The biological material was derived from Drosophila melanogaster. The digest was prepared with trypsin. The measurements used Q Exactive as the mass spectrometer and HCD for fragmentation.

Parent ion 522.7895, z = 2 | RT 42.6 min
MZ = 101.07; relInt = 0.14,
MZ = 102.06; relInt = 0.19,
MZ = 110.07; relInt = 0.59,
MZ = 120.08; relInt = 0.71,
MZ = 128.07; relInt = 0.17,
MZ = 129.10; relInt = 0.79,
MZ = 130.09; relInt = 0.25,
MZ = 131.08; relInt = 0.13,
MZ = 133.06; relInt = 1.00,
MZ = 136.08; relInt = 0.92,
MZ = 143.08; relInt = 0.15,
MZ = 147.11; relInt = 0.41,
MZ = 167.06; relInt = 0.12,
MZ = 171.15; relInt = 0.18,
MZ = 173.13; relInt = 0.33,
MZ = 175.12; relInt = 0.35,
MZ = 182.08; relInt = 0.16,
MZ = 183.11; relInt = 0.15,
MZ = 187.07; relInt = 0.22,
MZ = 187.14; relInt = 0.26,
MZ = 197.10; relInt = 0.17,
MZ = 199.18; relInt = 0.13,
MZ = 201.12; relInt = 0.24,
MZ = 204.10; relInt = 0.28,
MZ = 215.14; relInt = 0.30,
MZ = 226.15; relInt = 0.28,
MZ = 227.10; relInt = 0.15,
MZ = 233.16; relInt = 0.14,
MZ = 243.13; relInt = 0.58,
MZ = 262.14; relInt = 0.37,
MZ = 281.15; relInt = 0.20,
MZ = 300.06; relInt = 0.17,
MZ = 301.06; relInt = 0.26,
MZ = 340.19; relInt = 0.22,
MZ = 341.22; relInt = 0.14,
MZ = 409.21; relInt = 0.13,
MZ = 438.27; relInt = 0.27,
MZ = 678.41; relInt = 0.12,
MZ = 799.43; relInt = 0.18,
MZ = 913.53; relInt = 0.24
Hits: {"IPKPEIYAN": "toss-up"}
Interpreted peaks:
  102.06 immonium E
  133.06 y1
  136.08 immonium Y
  187.07 y2-NH3
  204.10 y2
  340.19 internal PEI
  409.21 y7-NH3 2+
  678.41 b6